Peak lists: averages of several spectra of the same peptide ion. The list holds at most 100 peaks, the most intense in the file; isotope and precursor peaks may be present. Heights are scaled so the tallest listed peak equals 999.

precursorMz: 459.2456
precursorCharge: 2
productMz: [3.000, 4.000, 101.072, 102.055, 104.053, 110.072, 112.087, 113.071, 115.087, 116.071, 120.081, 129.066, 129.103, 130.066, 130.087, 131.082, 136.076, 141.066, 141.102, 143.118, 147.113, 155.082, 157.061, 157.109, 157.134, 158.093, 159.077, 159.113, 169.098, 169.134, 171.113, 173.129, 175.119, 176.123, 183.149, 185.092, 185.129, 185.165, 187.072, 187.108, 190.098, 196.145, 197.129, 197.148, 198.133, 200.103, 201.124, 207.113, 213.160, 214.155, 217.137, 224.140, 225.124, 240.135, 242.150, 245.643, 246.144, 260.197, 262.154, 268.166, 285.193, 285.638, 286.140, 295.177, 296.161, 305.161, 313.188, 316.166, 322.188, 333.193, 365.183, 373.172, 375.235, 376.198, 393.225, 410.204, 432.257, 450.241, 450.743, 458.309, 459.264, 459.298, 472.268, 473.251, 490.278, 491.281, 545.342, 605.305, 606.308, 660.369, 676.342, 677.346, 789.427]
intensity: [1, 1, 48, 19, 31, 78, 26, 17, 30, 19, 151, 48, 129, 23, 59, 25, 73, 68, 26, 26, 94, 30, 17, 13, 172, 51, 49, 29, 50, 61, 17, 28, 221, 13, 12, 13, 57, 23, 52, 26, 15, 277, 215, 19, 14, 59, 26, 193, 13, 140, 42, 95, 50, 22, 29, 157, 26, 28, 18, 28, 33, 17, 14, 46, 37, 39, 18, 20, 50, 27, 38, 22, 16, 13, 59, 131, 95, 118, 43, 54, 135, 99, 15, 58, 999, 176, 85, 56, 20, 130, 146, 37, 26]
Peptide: QLADPAFR - very strong, 99%
Calculated mass: 916.4767 Da
Intensity explained: 57%
Backbone bonds with an ion: 7 of 7
Source protein: Cellulose synthase operon protein C (bcsC, P37650)
Position in protein: 264-271
Taxon: Escherichia coli
Residues the ladder does not order: none
Peak labels: a1 = 101.072 | imm. R-17 = 112.087 | imm. F = 120.081 | internal-PA-28 = 141.102 | y1-18 = 157.109 | internal-LA-28 = 157.134 | y1-17 = 158.093 | internal-AD-28 = 159.077 | internal-PA = 169.098 | y1 = 175.119 | y1 M+1 = 176.123 | internal-LA = 185.129 | internal-AD = 187.072 | a2 = 214.155 | b2-18 = 224.140 | b2-17 = 225.124 | b2 = 242.150 | y4^2 = 245.643 | y4^2 M+1 = 246.144 | a3 = 285.193 | b3-18 = 295.177 | b3-17 = 296.161 | y2-17 = 305.161 | b3 = 313.188 | internal-PAF = 316.166 | y2 = 322.188 | y3-17 = 376.198 | y3 = 393.225 | b4-18 = 410.204 | p-18^2 = 450.241 | p-18^2 M+1 = 450.743 | y4-18 = 472.268 | y4-17 = 473.251 | y4 = 490.278 | y4 M+1 = 491.281 | y5 = 605.305 | y5 M+1 = 606.308 | y6 = 676.342 | y6 M+1 = 677.346 | y7 = 789.427

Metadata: The biological source of the sample is Escherichia coli. Precursors were fragmented using HCD.